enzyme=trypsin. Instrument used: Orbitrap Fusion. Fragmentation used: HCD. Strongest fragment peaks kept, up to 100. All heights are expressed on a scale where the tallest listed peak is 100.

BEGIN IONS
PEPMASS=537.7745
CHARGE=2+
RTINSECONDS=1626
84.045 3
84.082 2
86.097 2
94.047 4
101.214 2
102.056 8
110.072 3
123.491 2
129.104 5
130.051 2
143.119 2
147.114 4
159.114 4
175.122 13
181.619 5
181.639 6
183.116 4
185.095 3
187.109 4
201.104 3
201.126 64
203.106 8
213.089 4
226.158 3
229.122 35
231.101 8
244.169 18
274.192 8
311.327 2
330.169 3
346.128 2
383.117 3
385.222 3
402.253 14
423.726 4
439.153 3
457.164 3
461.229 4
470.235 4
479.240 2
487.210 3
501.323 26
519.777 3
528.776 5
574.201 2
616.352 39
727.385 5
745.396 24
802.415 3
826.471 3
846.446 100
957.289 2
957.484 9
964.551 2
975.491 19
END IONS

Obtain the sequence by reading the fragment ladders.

The 2+ precursor ion, m/z 537.7745, has neutral mass 1073.534 Da.

Take water plus a proton (19.018) as the start and read the y series from the C-terminus:
y1 175.122: +156.104 = R
y2 274.192: +99.070 = V
y3 402.253: +128.061 = Q
y4 501.323: +99.070 = V
y5 616.352: +115.029 = D
y6 745.396: +129.044 = E
y7 846.446: +101.050 = T
y8 975.491: +129.045 = E
MH+ - last y ion: 99.05 = V

b series, read from the N-terminus, starting from a proton (1.007):
b2 229.122: +228.115 = a gap that fits D + L/I, or E + V (order open)
b3 330.169: +101.047 = T

This spectrum was matched to VETEDVQVR, which has a computed mass of 1073.535 Da.

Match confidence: confident
Fragment assignments: [(175.122, "y1"), (274.192, "y2"), (402.253, "y3"), (501.323, "y4"), (616.352, "y5"), (745.396, "y6"), (846.446, "y7"), (423.726, "y7++"), (975.491, "y8"), (229.122, "b2"), (330.169, "b3"), (385.222, "y3-NH3"), (727.385, "y6-H2O"), (957.484, "y8-H2O"), (479.240, "y8-H2O++"), (201.126, "a2"), (528.776, "precursor-H2O++"), (203.106, "ET-CO internal"), (213.089, "ET-H2O internal"), (231.101, "ET internal"), (346.128, "TED internal"), (84.045, "imm(E-H2O)"), (102.056, "imm(E)")]